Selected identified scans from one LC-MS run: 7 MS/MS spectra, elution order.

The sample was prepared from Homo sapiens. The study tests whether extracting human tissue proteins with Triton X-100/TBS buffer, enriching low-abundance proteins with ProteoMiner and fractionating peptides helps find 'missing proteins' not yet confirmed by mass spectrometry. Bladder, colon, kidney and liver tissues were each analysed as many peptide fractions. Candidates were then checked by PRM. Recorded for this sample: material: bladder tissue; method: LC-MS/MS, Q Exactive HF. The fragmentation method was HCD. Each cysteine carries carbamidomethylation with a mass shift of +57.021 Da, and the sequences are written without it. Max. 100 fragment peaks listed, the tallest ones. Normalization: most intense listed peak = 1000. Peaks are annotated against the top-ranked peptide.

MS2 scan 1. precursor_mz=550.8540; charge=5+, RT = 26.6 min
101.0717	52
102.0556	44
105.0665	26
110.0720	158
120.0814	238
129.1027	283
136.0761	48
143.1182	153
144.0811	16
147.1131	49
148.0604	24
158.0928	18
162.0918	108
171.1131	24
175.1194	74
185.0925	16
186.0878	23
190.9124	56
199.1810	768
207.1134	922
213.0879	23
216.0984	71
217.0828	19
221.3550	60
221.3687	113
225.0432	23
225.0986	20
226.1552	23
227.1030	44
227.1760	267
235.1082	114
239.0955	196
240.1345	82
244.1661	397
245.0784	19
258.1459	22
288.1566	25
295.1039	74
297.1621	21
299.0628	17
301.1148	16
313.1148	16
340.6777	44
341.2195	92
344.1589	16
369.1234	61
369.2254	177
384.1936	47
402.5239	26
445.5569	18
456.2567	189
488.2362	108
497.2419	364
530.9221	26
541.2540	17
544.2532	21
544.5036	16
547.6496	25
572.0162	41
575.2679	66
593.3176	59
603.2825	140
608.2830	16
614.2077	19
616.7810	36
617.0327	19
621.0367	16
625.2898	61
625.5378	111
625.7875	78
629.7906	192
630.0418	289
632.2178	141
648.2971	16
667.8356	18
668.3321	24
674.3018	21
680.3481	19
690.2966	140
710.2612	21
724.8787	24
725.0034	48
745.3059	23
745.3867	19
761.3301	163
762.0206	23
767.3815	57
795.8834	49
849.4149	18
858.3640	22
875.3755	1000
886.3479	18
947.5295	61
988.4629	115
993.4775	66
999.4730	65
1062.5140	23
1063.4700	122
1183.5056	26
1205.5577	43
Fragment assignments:
- imm Q, 101.0717
- imm E, 102.0556
- imm H, 110.0720
- imm F, 120.0814
- y1-NH3, 158.0928
- y1, 175.1194
- a2, 207.1134
- b2, 235.1082
- y5-H2O^2+, 288.1566
- y5^2+, 297.1621
- y6^2+, 340.6777
- internal SQQ, 344.1589
- y3, 369.2254
- y7^2+, 384.1936
- y11^3+, 402.5239
- y4, 456.2567
- y13^3+, 488.2362
- y9^2+, 497.2419
- y15^3+, 530.9221
- y5, 593.3176
- y11^2+, 603.2825
- y6, 680.3481
- y20^3+, 725.0034
- y7, 767.3815
- y15^2+, 795.8834
- y9, 993.4775
- y11, 1205.5577
Proposed peptide: SFSQQHSETQGAEKPDPESSHSPPR [almost certain]
Modified residues: none

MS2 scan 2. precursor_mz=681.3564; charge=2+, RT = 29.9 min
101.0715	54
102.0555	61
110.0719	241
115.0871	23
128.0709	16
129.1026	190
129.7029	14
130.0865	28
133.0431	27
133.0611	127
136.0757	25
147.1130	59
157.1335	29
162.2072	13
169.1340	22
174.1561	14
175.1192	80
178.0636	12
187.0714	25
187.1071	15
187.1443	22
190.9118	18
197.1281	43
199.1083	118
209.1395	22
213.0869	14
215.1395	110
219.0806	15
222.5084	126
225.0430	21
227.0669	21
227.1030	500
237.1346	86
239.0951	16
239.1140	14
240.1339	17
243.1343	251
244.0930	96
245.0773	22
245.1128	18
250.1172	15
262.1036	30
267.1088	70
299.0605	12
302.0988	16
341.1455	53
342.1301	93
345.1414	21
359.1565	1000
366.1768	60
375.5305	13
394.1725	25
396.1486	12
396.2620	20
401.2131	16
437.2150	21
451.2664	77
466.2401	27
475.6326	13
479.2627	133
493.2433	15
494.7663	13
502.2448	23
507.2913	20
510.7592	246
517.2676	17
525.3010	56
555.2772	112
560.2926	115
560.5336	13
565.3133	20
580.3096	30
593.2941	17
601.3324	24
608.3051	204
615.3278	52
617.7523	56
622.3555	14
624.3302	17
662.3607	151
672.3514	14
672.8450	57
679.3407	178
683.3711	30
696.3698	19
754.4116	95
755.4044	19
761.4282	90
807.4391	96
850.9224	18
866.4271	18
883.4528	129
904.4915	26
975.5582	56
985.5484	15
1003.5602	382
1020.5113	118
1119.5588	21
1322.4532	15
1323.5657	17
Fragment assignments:
- imm E, 102.0555
- imm H, 110.0719
- y1, 133.0611
- internal PV-CO, 169.1340
- internal PV, 197.1281
- internal PE-CO, 199.1083
- internal VH-CO, 209.1395
- a2, 215.1395
- internal PE, 227.1030
- internal VH, 237.1346
- internal HE-CO, 239.1140
- b2, 243.1343
- y2-H2O, 244.0930
- y2-NH3, 245.0773
- y2, 262.1036
- internal HE, 267.1088
- y3-H2O, 341.1455
- y3-NH3, 342.1301
- y3, 359.1565
- internal EVH, 366.1768
- internal AKPV, 396.2620
- internal VHEA, 437.2150
- a4, 451.2664
- internal HEAK, 466.2401
- b4, 479.2627
- y9-NH3^2+, 502.2448
- y9^2+, 510.7592
- y5, 555.2772
- y10^2+, 560.2926
- a5, 580.3096
- b5, 608.3051
- b11^2+, 615.3278
- precursor-H2O^2+, 672.3514
- precursor-NH3^2+, 672.8450
- b6, 679.3407
- y6, 683.3711
- y7, 754.4116
- b7, 807.4391
- y8-NH3, 866.4271
- y8, 883.4528
- b8, 904.4915
- a9, 975.5582
- b9-H2O, 985.5484
- b9, 1003.5602
- y9, 1020.5113
Proposed peptide: LEVHEAKPVPEN [almost certain]
Modified residues: none

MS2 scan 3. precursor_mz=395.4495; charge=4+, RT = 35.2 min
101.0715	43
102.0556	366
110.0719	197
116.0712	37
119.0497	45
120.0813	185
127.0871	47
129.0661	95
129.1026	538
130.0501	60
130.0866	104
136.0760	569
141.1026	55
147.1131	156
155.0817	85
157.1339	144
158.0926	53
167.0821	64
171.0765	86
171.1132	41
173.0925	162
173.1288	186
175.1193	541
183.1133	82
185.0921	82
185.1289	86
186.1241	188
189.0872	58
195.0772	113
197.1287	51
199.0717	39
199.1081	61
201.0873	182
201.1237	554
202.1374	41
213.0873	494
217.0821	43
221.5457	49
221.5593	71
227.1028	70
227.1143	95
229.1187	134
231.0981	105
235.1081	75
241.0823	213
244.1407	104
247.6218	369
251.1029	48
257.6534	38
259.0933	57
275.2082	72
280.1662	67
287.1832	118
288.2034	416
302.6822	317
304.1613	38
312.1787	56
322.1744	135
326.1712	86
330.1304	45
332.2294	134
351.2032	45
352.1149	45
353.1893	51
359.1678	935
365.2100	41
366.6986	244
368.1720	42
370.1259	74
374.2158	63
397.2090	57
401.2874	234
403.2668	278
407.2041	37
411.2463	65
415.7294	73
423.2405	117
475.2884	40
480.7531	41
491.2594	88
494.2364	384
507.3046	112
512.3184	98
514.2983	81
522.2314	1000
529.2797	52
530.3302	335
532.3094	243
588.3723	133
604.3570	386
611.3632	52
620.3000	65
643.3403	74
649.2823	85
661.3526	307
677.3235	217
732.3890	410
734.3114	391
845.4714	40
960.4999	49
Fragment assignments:
- imm E, 102.0556
- y1-H2O, 129.1026
- y1-NH3, 130.0866
- imm Y, 136.0760
- y1, 147.1131
- y4^2+, 202.1374
- b2-NH3, 227.1143
- b2, 244.1407
- y5-H2O^2+, 257.6534
- y2, 275.2082
- y6-H2O^2+, 322.1744
- internal PDL, 326.1712
- internal AEE, 330.1304
- y3, 332.2294
- y10^3+, 353.1893
- b3, 359.1678
- y7^2+, 366.6986
- internal PDLA, 397.2090
- y4, 403.2668
- y8^2+, 423.2405
- y9^2+, 480.7531
- a4, 494.2364
- y5-H2O, 514.2983
- b4, 522.2314
- y10^2+, 529.2797
- y5, 532.3094
- y6-H2O, 643.3403
- y6, 661.3526
- y7, 732.3890
- b6, 734.3114
- y8, 845.4714
- y9, 960.4999
Proposed peptide: SRDYPDLAEEAGKK [almost certain]
Modified residues: none

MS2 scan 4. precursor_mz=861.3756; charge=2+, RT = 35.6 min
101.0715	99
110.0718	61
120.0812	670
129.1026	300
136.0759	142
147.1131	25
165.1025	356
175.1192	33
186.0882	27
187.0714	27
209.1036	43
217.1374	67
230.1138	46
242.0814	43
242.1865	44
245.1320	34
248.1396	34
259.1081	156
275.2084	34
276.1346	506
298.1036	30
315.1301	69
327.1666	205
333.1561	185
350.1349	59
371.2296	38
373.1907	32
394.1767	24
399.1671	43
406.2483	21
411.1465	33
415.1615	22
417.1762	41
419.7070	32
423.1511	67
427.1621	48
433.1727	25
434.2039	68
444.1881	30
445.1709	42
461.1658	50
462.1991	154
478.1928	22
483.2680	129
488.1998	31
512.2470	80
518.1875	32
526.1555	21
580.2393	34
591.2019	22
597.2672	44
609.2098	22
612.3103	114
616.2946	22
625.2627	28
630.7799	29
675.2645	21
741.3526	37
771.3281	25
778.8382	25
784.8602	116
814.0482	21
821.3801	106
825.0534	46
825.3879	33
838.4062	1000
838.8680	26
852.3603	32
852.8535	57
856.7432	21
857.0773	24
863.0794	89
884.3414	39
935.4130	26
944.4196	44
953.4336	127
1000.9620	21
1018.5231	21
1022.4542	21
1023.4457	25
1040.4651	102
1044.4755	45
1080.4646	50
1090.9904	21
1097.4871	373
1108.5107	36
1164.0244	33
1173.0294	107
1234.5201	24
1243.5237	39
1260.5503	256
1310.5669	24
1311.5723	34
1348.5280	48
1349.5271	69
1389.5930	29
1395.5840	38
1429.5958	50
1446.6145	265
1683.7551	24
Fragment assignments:
- imm Q, 101.0715
- imm F, 120.0812
- imm Y, 136.0759
- internal QG, 186.0882
- internal GE, 187.0714
- y2, 230.1138
- a2, 248.1396
- b2-NH3, 259.1081
- b2, 276.1346
- internal QGE, 315.1301
- y3, 327.1666
- b3, 333.1561
- internal GEY, 350.1349
- y7^2+, 419.7070
- internal YGSD, 423.1511
- a4, 434.2039
- b4-H2O, 444.1881
- b4-NH3, 445.1709
- b4, 462.1991
- internal QGEY, 478.1928
- y4, 483.2680
- internal PEER, 512.2470
- a5, 597.2672
- y5, 612.3103
- b5, 625.2627
- y11^2+, 630.7799
- y6, 741.3526
- y14-H2O^2+, 778.8382
- y7-NH3, 821.3801
- y7, 838.4062
- precursor-NH3^2+, 852.8535
- b8, 884.3414
- y8, 953.4336
- y9-H2O, 1022.4542
- y9-NH3, 1023.4457
- y9, 1040.4651
- y10-NH3, 1080.4646
- y10, 1097.4871
- y11-NH3, 1243.5237
- y11, 1260.5503
- y12, 1389.5930
- b12, 1395.5840
- y13-NH3, 1429.5958
- y13, 1446.6145
Proposed peptide: FQGEYGSDPEERPPN [almost certain]
Modified residues: none

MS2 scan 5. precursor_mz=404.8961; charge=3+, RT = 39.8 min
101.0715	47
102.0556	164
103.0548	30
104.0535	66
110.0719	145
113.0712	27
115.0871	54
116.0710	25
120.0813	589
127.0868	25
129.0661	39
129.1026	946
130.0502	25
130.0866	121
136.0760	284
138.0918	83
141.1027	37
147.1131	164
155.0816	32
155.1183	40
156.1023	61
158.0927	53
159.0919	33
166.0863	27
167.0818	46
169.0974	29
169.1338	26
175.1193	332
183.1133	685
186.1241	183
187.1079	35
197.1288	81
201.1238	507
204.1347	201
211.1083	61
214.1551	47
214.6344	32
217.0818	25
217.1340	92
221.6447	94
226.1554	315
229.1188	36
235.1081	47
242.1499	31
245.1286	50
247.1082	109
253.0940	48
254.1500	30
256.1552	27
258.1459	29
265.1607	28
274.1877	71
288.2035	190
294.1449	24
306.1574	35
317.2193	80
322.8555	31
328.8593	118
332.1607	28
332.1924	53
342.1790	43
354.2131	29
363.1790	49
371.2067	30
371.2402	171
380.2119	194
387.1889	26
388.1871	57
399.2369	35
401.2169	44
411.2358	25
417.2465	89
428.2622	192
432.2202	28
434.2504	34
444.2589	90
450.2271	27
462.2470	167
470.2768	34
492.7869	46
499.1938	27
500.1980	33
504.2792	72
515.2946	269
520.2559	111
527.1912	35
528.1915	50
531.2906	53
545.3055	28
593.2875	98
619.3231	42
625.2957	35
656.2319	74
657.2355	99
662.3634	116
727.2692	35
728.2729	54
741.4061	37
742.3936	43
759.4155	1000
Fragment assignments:
- a1, 102.0556
- imm F, 120.0813
- internal GP-CO, 127.0868
- internal GP, 155.0816
- y1-NH3, 158.0927
- internal VP-CO, 169.1338
- y1, 175.1193
- y3^2+, 186.1241
- internal VP, 197.1288
- a2, 201.1238
- b2-H2O, 211.1083
- y4^2+, 214.6344
- internal PF-CO, 217.1340
- internal PK, 226.1554
- b2, 229.1188
- internal FS, 235.1081
- internal PF, 245.1286
- internal GPV, 254.1500
- y2, 274.1877
- y9^3+, 328.8593
- internal PFS, 332.1607
- y3-NH3, 354.2131
- y7-H2O^2+, 371.2067
- y3, 371.2402
- y7^2+, 380.2119
- y4-NH3, 411.2358
- y4, 428.2622
- y8^2+, 444.2589
- internal PKPF, 470.2768
- y9^2+, 492.7869
- y5, 515.2946
- y6, 662.3634
- y7-H2O, 741.4061
- y7-NH3, 742.3936
- y7, 759.4155
Proposed peptide: Q(+0.98)VPKPFSGPVR [almost certain]
Modified residues: deamidation on Q1

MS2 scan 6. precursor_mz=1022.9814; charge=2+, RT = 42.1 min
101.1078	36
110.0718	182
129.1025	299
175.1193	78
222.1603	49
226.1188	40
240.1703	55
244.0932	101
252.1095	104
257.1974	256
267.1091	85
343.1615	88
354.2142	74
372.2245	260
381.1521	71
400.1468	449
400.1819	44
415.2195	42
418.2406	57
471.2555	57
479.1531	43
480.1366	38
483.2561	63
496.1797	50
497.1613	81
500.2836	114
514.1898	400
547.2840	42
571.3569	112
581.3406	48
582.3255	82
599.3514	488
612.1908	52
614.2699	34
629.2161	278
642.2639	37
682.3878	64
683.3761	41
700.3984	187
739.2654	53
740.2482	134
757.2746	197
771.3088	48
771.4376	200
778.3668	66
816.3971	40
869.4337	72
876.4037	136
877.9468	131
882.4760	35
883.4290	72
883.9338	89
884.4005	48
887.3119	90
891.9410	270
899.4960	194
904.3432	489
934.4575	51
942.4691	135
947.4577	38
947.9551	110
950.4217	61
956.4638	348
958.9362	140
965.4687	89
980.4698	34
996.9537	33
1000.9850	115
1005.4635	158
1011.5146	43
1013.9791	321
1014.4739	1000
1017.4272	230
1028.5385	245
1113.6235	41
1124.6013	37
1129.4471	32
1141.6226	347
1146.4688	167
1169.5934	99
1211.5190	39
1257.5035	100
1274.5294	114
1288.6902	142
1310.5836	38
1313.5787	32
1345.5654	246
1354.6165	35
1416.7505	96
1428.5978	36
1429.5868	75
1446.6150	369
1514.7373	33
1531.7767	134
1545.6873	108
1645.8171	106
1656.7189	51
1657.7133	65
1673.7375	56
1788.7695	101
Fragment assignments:
- a1, 101.1078
- imm H, 110.0718
- b2-NH3, 240.1703
- internal DQ, 244.0932
- internal NH, 252.1095
- b2, 257.1974
- internal HE, 267.1091
- internal DQV, 343.1615
- b3-H2O, 354.2142
- b3, 372.2245
- internal NHE, 381.1521
- y3, 400.1468
- internal KDQV, 471.2555
- b4-NH3, 483.2561
- y4-H2O, 496.1797
- y4-NH3, 497.1613
- b4, 500.2836
- y4, 514.1898
- a5, 571.3569
- b5-H2O, 581.3406
- b5-NH3, 582.3255
- b5, 599.3514
- y5-NH3, 612.1908
- y5, 629.2161
- b6-H2O, 682.3878
- b6-NH3, 683.3761
- b6, 700.3984
- y6-H2O, 739.2654
- y6-NH3, 740.2482
- y6, 757.2746
- b7, 771.4376
- b8-NH3, 882.4760
- b15-NH3^2+, 883.4290
- b15-NH3^2+ isotope, 883.9338
- y7-NH3, 887.3119
- b15^2+, 891.9410
- b8, 899.4960
- y7, 904.3432
- b16-H2O^2+, 947.4577
- b16-NH3^2+, 947.9551
- y16-NH3^2+, 950.4217
- b16^2+, 956.4638
- y16^2+, 958.9362
- b9-NH3, 1011.5146
- precursor-H2O^2+, 1013.9791
- precursor-NH3^2+, 1014.4739
- y8, 1017.4272
- b9, 1028.5385
- a10, 1113.6235
- b10-NH3, 1124.6013
- y9-NH3, 1129.4471
- b10, 1141.6226
- y9, 1146.4688
- y10-NH3, 1257.5035
- y10, 1274.5294
- b11, 1288.6902
- y11, 1345.5654
- b12, 1416.7505
- y12-H2O, 1428.5978
- y12-NH3, 1429.5868
- y12, 1446.6150
- b13-NH3, 1514.7373
- b13, 1531.7767
- y13, 1545.6873
- b14, 1645.8171
- y14-NH3, 1656.7189
- y14-NH3 isotope, 1657.7133
- y14, 1673.7375
- y15, 1788.7695
Proposed peptide: KKDQVTAQEIFQDNHED [almost certain]
Modified residues: none

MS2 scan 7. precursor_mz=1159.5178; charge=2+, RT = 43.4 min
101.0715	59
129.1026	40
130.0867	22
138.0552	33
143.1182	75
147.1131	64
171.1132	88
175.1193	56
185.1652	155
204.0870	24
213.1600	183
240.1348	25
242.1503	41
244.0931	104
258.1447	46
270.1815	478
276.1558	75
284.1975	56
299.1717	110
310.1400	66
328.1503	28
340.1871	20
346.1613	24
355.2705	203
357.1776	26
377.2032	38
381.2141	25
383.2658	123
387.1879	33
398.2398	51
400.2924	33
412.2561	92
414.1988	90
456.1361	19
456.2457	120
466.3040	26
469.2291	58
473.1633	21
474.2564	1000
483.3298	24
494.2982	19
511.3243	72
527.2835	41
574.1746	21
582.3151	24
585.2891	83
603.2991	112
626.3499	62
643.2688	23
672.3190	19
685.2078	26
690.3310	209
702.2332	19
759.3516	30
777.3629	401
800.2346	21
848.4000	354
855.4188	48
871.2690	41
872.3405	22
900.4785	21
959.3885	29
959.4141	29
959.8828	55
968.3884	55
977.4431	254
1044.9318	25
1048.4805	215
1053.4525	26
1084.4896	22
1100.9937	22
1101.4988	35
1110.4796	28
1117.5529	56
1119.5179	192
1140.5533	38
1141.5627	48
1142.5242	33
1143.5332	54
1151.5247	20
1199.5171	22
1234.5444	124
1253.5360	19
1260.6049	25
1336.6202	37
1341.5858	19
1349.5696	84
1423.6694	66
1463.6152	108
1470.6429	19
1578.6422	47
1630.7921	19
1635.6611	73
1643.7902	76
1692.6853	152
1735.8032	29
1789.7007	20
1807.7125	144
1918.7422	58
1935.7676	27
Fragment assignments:
- imm Q, 101.0715
- y1-H2O, 129.1026
- y1-NH3, 130.0867
- internal LG-CO, 143.1182
- y1, 147.1131
- internal LG, 171.1132
- a2, 185.1652
- b2, 213.1600
- internal LQ, 242.1503
- internal QD, 244.0931
- y2-H2O, 258.1447
- b3, 270.1815
- y2, 276.1558
- internal LGL, 284.1975
- internal GLQ, 299.1717
- internal EPT-H2O, 310.1400
- internal EPT, 328.1503
- a4, 355.2705
- internal LQD, 357.1776
- y3, 377.2032
- b4, 383.2658
- internal LGLQ, 412.2561
- internal GLQD, 414.1988
- y4-H2O, 456.2457
- y4, 474.2564
- a5, 483.3298
- b5-NH3, 494.2982
- b5, 511.3243
- y5-H2O, 585.2891
- y5, 603.2991
- b6, 626.3499
- y6-H2O, 672.3190
- y6, 690.3310
- y7-H2O, 759.3516
- y7, 777.3629
- y8, 848.4000
- b9, 855.4188
- y19-H2O^2+, 959.3885
- y19-NH3^2+, 959.8828
- y19^2+, 968.3884
- y9, 977.4431
- y21-NH3^2+, 1044.9318
- y10, 1048.4805
- b11, 1084.4896
- y11-H2O, 1101.4988
- y11, 1119.5179
- b12, 1199.5171
- y12, 1234.5444
- b13-NH3, 1253.5360
- b14, 1341.5858
- y13, 1349.5696
- y14, 1463.6152
- b15, 1470.6429
- y15, 1578.6422
- y16, 1635.6611
- y17, 1692.6853
- y18-H2O, 1789.7007
- y18, 1807.7125
- y19-NH3, 1918.7422
- y19, 1935.7676
Proposed peptide: VLGLQDGGDNDDAAEASSEPTEK [almost certain]
Modified residues: none